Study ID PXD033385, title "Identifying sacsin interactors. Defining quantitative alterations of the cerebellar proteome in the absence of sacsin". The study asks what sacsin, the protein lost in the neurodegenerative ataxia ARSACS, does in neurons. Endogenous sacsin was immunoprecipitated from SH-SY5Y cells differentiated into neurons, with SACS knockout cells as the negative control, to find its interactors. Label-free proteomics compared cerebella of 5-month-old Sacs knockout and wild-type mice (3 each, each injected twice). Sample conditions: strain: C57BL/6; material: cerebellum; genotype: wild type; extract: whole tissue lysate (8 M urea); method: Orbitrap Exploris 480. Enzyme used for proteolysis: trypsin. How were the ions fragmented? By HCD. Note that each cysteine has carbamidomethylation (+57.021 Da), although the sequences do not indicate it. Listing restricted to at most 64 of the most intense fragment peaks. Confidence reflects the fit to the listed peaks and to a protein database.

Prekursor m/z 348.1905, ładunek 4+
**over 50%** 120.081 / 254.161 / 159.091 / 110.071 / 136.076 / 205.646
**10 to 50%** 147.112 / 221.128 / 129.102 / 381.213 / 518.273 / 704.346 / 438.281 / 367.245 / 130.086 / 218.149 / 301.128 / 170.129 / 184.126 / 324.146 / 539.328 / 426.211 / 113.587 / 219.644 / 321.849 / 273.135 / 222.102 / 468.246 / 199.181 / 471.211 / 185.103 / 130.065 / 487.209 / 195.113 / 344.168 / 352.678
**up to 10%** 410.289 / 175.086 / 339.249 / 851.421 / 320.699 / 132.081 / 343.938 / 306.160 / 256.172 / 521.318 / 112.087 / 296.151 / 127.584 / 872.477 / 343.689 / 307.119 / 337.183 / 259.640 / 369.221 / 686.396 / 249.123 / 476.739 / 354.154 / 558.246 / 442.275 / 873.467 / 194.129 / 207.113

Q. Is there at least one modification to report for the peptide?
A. Nope.

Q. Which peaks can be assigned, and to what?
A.
y1	147.112
y2	218.149
y3	381.213
y4	518.273
y4²⁺	259.640
y5	704.346
y5²⁺	352.678
y6	851.421
y6²⁺	426.211
y7²⁺	476.739
b2	254.161
b2²⁺	127.584
b3	367.245
b3²⁺	184.126
b4	438.281
b4²⁺	219.644
b5	539.328
b6	686.396
b7	872.477
b8³⁺	337.183
y1-H2O	129.102
y1-NH3	130.086
y5-NH3²⁺	344.168
b5-H2O	521.318
a3	339.249
a4	410.289
precursor-H2O⁴⁺	343.689
precursor-NH3⁴⁺	343.938
int. TF-CO	221.128
int. TF	249.123
int. HY-CO	273.135
int. WH-CO	296.151
int. HY	301.128
int. WH	324.146
int. RLAT	442.275
int. FWH	471.211
int. WHY	487.209
int. WHYA	558.246
immonium H	110.071
immonium R-NH3	112.087
immonium F	120.081
immonium Y	136.076
immonium W	159.091

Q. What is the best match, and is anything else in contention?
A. PRLATFWHYAK
Conf.: 99%
Next best: n/a

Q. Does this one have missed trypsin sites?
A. 1 skipped, after R2.

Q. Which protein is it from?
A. ATP synthase F(0) complex subunit g, mitochondrial (Atp5mg, Q9CPQ8, Mus musculus), residues 25 to 35.